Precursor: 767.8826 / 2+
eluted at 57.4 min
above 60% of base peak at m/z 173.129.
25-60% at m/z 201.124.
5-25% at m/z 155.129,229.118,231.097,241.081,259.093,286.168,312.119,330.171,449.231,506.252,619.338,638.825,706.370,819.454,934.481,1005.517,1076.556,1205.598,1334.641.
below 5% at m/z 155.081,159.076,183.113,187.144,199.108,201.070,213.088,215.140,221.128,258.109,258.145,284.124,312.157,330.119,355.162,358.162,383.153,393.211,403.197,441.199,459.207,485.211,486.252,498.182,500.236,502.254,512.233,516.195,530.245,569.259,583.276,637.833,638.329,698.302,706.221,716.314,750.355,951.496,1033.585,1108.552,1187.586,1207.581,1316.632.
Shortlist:
* TVEEAADLSLGYMK[+8.0142]: 99%
Modifications: a heavy SILAC label on K14
Monoisotopic mass: 1533.7476 Da
Error: +2.0 ppm
Share of listed intensity explained: 85%
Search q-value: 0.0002
Protein match: Isoaspartyl peptidase/L-asparaginase (ASRGL1, Q7L266)
Protein positions: 243-256
Protein's organism: Homo sapiens
Measured neutral mass: 1533.751 Da
Order taken from the database: T1-V2
Fragment ions:
m/z 155.129: y1
m/z 286.168: y2
m/z 449.231: y3
m/z 506.252: y4
m/z 619.338: y5
m/z 706.370: y6
m/z 819.454: y7
m/z 934.481: y8
m/z 1005.517: y9
m/z 1076.556: y10
m/z 1205.598: y11
m/z 1334.641: y12
m/z 201.124: b2
m/z 330.171: b3
m/z 459.207: b4
m/z 530.245: b5
m/z 716.314: b7
m/z 1187.586: y11-H2O
m/z 1316.632: y12-H2O
m/z 183.113: b2-H2O
m/z 312.157: b3-H2O
m/z 441.199: b4-H2O
m/z 512.233: b5-H2O
m/z 583.276: b6-H2O
m/z 698.302: b7-H2O
m/z 173.129: a2
m/z 502.254: a5
m/z 229.118: internal VE
m/z 231.097: internal EE-CO
m/z 241.081: internal EE-H2O
m/z 258.109: internal AAD
m/z 258.145: internal SLG
m/z 259.093: internal EE
m/z 358.162: internal VEE

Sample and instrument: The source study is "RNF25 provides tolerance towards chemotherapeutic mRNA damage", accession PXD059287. Taxon: Homo sapiens. Recorded for this sample: strain: HAP1; material: cells; dose: 5 µM; time: 4 hours; extract: diGly (ubiquitin remnant) peptide enrichment. Proteins were cut into peptides with trypsin. Peptides were fragmented with HCD and the spectra were recorded on Q Exactive Plus.